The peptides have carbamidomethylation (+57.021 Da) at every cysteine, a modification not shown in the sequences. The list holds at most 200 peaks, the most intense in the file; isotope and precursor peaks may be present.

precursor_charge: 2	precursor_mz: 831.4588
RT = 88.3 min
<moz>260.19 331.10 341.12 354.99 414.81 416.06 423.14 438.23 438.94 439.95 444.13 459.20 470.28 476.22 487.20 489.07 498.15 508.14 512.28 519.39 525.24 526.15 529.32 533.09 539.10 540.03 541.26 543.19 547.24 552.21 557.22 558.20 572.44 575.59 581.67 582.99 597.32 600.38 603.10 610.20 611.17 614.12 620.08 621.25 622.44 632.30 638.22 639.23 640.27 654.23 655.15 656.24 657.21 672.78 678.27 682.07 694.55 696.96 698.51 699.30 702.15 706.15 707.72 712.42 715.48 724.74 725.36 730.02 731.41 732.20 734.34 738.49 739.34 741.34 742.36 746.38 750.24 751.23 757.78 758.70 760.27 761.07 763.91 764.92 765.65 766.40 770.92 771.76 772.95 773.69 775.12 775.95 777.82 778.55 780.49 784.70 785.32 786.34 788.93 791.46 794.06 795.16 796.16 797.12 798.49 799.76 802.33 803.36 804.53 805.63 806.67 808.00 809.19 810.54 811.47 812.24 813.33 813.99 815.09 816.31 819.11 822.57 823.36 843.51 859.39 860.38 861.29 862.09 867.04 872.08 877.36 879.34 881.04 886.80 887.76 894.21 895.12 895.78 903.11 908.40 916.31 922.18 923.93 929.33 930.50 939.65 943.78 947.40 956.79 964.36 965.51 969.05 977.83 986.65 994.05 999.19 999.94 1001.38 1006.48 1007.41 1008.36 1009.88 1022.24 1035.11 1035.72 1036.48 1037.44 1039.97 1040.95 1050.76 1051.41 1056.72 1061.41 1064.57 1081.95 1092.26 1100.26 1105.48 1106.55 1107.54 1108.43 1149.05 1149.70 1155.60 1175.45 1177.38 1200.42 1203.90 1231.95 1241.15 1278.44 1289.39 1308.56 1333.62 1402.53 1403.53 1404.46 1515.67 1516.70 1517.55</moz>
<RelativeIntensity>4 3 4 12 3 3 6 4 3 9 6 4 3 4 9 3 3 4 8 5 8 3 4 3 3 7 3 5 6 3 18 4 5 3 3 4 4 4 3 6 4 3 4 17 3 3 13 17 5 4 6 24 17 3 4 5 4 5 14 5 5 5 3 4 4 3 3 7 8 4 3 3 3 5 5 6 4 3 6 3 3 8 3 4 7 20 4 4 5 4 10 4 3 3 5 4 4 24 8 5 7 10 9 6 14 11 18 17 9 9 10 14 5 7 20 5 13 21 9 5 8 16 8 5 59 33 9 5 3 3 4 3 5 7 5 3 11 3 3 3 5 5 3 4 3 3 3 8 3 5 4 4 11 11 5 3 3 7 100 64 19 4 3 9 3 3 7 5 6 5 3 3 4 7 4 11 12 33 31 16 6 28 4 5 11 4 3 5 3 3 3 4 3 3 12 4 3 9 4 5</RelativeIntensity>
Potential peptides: {"LSENLVFGSDINLIK": "99%"}
Formula: C75H124N18O24; Calculated mass: 1660.9036 Da; Bonds covered: 12 of 14; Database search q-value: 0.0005; Observed mass: 1660.903 Da; Stretches of unproven order: E3-N4, N12-L13
Matched peaks:
  260.19 y2
  444.13 b4
  487.20 y4
  557.22 b5
  558.20 b5 13C
  600.38 y5
  638.22 b6-H2O
  639.23 b6-NH3
  640.27 b6-NH3 13C
  656.24 b6
  731.41 y13++
  775.12 y14++
  786.34 b7-NH3
  802.33 y7
  803.36 b7
  804.53 b7 13C
  822.57 prec-H2O++
  859.39 y8
  947.40 b9
  1006.48 y9
  1007.41 y9 13C
  1105.48 y10
  1175.45 b11
  1402.53 b13
  1403.53 b13 13C
  1515.67 b14
  1516.70 b14 13C

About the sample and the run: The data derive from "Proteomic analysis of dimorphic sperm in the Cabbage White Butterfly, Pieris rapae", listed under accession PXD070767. The biological material was derived from Pieris rapae rapae. Conditions of this sample: health: wild-caught adult male. The peptides result from digestion with trypsin. Recorded with CID fragmentation (instrument: Orbitrap Fusion Lumos). Expect fragment mass errors of up to 0.5 m/z.